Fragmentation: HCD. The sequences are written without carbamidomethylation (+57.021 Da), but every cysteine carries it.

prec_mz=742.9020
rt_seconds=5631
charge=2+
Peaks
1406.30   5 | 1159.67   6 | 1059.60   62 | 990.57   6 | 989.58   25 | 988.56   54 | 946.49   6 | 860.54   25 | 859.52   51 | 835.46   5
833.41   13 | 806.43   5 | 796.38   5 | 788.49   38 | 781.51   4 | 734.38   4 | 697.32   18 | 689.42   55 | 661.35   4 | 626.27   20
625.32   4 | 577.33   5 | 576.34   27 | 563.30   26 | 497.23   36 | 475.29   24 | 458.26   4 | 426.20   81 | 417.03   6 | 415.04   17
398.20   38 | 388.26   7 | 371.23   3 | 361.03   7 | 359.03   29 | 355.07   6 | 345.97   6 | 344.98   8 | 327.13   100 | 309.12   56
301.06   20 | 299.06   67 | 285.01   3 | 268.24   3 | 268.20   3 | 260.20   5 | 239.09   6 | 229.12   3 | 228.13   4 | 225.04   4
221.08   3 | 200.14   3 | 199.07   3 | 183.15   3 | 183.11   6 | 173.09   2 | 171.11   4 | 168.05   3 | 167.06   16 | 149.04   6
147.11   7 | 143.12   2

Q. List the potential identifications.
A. {"[-17.0265]-QSQVAEAVLTSQLK": "confident, 99%"}

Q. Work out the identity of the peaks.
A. y1 = 147.11 | y2 = 260.20 | y3 = 388.26 | y4 = 475.29 | y5 = 576.34 | y6 = 689.42 | y7 = 788.49 | y8 = 859.52 | y9 = 988.56 | y10 = 1059.60 | b2 = 199.07 | b3 = 327.13 | b4 = 426.20 | b5 = 497.23 | b6 = 626.27 | b7 = 697.32 | b8 = 796.38 | y3-NH3 = 371.23 | y4-NH3 = 458.26 | b3-H2O = 309.12 | a4 = 398.20 | p-NH3^2 = 734.38 | internal VA-CO = 143.12 | internal VA = 171.11 | internal QV-CO = 200.14 | internal QV = 228.13